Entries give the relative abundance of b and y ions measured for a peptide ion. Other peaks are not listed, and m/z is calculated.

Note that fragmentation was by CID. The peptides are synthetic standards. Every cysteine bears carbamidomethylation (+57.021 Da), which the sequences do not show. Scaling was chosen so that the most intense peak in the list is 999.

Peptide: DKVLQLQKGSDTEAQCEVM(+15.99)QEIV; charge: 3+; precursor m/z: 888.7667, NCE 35
343.198 7 b3
349.216 1 b6^2
360.213 3 y3
413.245 4 b7^2
456.282 27 b4
477.293 5 b8^2
488.271 9 y4
549.319 18 b10^2
584.340 25 b5
606.833 55 b11^2
635.307 31 y5
657.357 33 b12^2
697.424 37 b6
721.878 76 b13^2
734.375 20 y6
757.396 100 b14^2
821.426 244 b15^2
825.483 63 b7
863.418 20 y7
901.441 48 b16^2
920.409 15 y16^2
953.578 14 b8
965.962 126 b17^2
984.438 29 y17^2
1010.599 6 b9
1015.497 333 b18^2
1023.449 52 y8
1040.980 21 y18^2
1089.014 337 b19^2
1097.631 4 b10
1105.009 17 y19^2
1151.507 28 y9
1153.044 85 b20^2
1161.551 20 y20^2
1211.085 31 y21^2
1212.658 6 b11
1217.565 999 b21^2
1222.544 33 y10
1274.107 105 b22^2
1275.133 51 y22^2
1313.706 2 b12
1351.587 8 y11
1442.749 4 b13
1452.635 4 y12
1513.786 2 b14
1567.661 3 y13
1654.693 1 y14
1711.715 4 y15
1801.875 1 b16

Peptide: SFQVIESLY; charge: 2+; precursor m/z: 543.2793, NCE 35
182.081 180 y1
235.108 8 b2
295.165 45 y2
363.166 46 b3
382.197 224 y3
462.235 221 b4
511.240 933 y4
575.319 999 b5
624.324 213 y5
704.361 360 b6
723.392 43 y6
791.393 39 b7
851.451 8 y7
904.477 316 b8

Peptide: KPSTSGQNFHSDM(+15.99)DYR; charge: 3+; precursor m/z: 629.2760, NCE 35
175.119 1 y1
226.155 21 b2
227.108 2 y3^2
251.137 1 b5^2
313.187 1 b3
338.182 602 y2
343.677 1 b7^2
358.139 1 y5^2
400.698 7 b8^2
401.655 1 y6^2
414.235 4 b4
453.209 5 y3
470.185 19 y7^2
474.233 3 b9^2
501.267 8 b5
542.762 66 b10^2
543.719 9 y8^2
558.288 7 b6
600.245 33 y4
600.741 33 y9^2
643.792 37 b12^2
664.770 5 y10^2
686.347 10 b7
693.281 15 y11^2
715.272 23 y5
717.309 10 b13^2
736.797 30 y12^2
774.823 999 b14^2
787.320 52 y13^2
800.390 23 b8
802.304 92 y6
830.836 131 y14^2
856.354 14 b15^2
879.363 346 y15^2
939.362 37 y7
947.458 42 b9
1084.517 14 b10
1086.431 7 y8
1171.549 1 b11
1200.474 3 y9
1286.576 1 b12
1328.532 1 y10
1385.554 1 y11
1433.611 1 b13
1472.586 1 y12
1573.634 1 y13
1660.666 1 y14

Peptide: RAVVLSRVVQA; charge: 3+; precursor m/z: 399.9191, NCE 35
218.114 148 y2
228.146 13 b2
270.187 70 b5^2
286.679 10 y5^2
313.703 28 b6^2
317.182 45 y3
327.214 70 b3
330.195 15 y6^2
386.737 28 y7^2
391.753 371 b7^2
416.250 13 y4
426.282 95 b4
436.272 5 y8^2
441.288 119 b8^2
490.822 869 b9^2
521.324 12 y10^2
539.366 22 b5
554.851 999 b10^2
572.352 34 y5
626.398 2 b6
659.383 33 y6
772.468 3 y7

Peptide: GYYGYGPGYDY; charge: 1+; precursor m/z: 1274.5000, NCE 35
384.155 1 b3
441.177 5 b4
460.171 12 y3
517.193 3 y4
604.240 21 b5
614.246 845 y5
661.262 34 b6
671.267 999 y6
758.314 54 b7
815.336 95 b8
834.330 254 y7
891.352 367 y8
978.399 391 b9
1054.415 470 y9
1093.426 415 b10
1217.479 10 y10

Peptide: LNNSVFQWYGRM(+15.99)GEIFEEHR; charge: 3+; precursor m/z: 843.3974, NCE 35
312.178 49 y2
342.177 21 b3
359.169 8 y5^2
415.711 14 y6^2
429.209 26 b4
441.220 34 y3
480.233 10 y7^2
508.743 6 y8^2
528.278 44 b5
570.263 84 y4
582.261 12 y9^2
675.346 23 b6
683.339 23 b11^2
688.822 272 y11^2
717.331 163 y5
756.856 35 b12^2
770.354 271 y12^2
785.367 46 b13^2
803.405 46 b7
830.416 135 y6
849.888 4 b14^2
863.394 241 y13^2
927.423 231 y14^2
959.458 40 y7
979.965 31 b16^2
989.484 33 b8
1000.957 999 y15^2
1016.480 42 y8
1109.007 14 b18^2
1152.547 140 b9
1163.515 48 y9
1209.569 25 b10
1319.616 3 y10
1365.670 9 b11
1376.638 5 y11
1512.705 3 b12
1539.701 9 y12
1569.727 1 b13
1698.769 2 b14
1811.853 3 b15

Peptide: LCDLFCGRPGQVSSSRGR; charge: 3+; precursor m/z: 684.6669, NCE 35
232.140 13 y2
274.122 81 b2
325.172 31 y6^2
388.242 35 y3
389.149 252 b3
467.247 55 y9^2
475.274 73 y4
502.233 56 b4
511.731 96 b8^2
515.773 268 y10^2
560.257 73 b9^2
562.306 113 y5
588.768 129 b10^2
593.824 284 y11^2
622.334 478 y12^2
649.301 407 b5
649.338 407 y6
652.797 805 b11^2
702.332 421 b12^2
702.350 421 y13^2
745.848 182 b13^2
748.406 57 y7
775.884 821 y14^2
789.364 47 b14^2
809.332 175 b6
832.426 300 y15^2
832.880 300 b15^2
866.354 44 b7
876.465 146 y8
889.939 999 y16^2
933.486 94 y9
939.441 193 b17^2
969.955 265 y17^2
1022.455 107 b8
1030.539 36 y10
1119.507 18 b9
1176.529 12 b10
1186.640 17 y11
1243.661 2 y12
1304.587 7 b11
1403.656 6 b12
1403.692 6 y13
1490.688 6 b13
1550.760 6 y14
1577.720 2 b14
1664.752 4 b15

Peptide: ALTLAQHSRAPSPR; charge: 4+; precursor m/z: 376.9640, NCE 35
175.119 11 y1
180.106 4 y3^2
185.128 597 b2
228.470 1 y6^3
228.632 1 y4^2
257.480 3 y7^3
264.150 7 y5^2
272.172 22 y2
286.176 59 b3
303.167 105 y8^3
326.854 584 b9^3
345.853 25 y9^3
350.533 45 b10^3
359.204 113 y3
368.211 999 b7^2
369.532 425 y10^3
382.884 6 b11^3
385.717 121 y7^2
399.260 15 b4
407.227 788 y11^3
411.727 19 b8^2
411.895 19 b12^3
440.909 65 y12^3
444.246 525 b13^3
454.246 204 y8^2
456.257 31 y4
470.297 24 b5
478.604 361 y13^3
518.276 42 y9^2
525.296 7 b10^2
527.294 16 y5
553.794 111 y10^2
598.356 4 b6
610.336 175 y11^2
617.339 2 b12^2
665.865 149 b13^2
683.395 1 y6
978.548 1 b9

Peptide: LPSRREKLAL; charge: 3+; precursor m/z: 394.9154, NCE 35
132.102 48 y1
203.139 20 y2
211.144 23 b2
227.642 1 b4^2
287.184 1 y5^2
305.693 11 b5^2
316.223 4 y3
365.235 13 y6^2
370.214 20 b6^2
434.262 58 b7^2
443.285 8 y7^2
444.318 5 y4
454.277 3 b4
486.801 25 y8^2
490.804 102 b8^2
526.322 999 b9^2
535.327 863 y9^2
573.361 3 y5
610.378 2 b5
729.462 1 y6
739.421 1 b6
867.516 1 b7
980.600 1 b8

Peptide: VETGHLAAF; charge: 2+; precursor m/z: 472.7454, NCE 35
166.086 475 y1
229.118 404 b2
237.123 310 y2
279.655 4 y5^2
308.160 31 y3
308.166 31 y6^2
330.166 39 b3
354.687 25 b7^2
358.690 35 y7^2
387.187 21 b4
390.206 145 b8^2
421.245 34 y4
423.211 33 y8^2
524.246 35 b5
558.303 11 y5
615.325 75 y6
637.330 64 b6
708.367 452 b7
716.373 999 y7
779.405 915 b8
845.415 80 y8

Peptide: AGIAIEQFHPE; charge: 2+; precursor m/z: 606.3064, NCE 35
242.150 122 b3
245.113 94 y2
313.187 269 b4
329.153 1 y5^2
382.172 188 y3
393.674 4 y6^2
426.271 255 b5
450.217 15 y7^2
484.253 7 b9^2
485.735 69 y8^2
529.241 270 y4
532.780 16 b10^2
542.277 120 y9^2
555.314 167 b6
570.788 19 y10^2
657.299 296 y5
683.372 158 b7
786.342 999 y6
830.441 190 b8
899.426 536 y7
967.500 139 b9
970.463 372 y8
1064.552 1 b10
1083.547 3 y9
1140.568 1 y10

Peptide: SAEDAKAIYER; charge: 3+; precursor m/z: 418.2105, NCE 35
159.076 83 b2
175.119 4 y1
234.116 12 y3^2
288.119 13 b3
290.658 8 y4^2
301.643 3 b6^2
304.162 10 y2
326.177 7 y5^2
337.161 4 b7^2
390.224 10 y6^2
393.703 21 b8^2
403.146 45 b4
425.743 114 y7^2
467.225 83 y3
474.183 6 b5
475.235 4 b9^2
483.256 136 y8^2
539.756 44 b10^2
547.777 999 y9^2
580.309 12 y4
583.296 63 y10^2
602.278 6 b6
651.346 25 y5
673.315 21 b7
779.441 1 y6
786.399 6 b8
850.478 1 y7

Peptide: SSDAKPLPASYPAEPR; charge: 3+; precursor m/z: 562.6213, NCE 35
175.071 24 b2
175.119 24 y1
201.111 5 y3^2
245.119 4 b5^2
272.172 191 y2
285.156 460 y5^2
290.098 8 b3
350.187 3 b7^2
361.135 38 b4
366.687 107 y6^2
398.714 29 b8^2
401.214 39 y3
410.203 46 y7^2
434.232 81 b9^2
445.722 15 y8^2
472.251 105 y4
477.748 70 b10^2
489.230 98 b5
494.248 85 y9^2
550.790 437 y10^2
569.304 999 y5
586.283 5 b6
599.317 22 y11^2
607.806 50 b12^2
643.325 28 b13^2
663.364 10 y12^2
699.367 148 b7
707.846 60 b14^2
732.367 60 y6
756.372 86 b15^2
756.396 86 y14^2
796.420 8 b8
799.912 3 y15^2
819.400 54 y7
867.457 63 b9
890.437 12 y8
954.489 102 b10
987.489 2 y9
1100.573 6 y10
1117.552 141 b11
1197.626 1 y11
1214.605 1 b12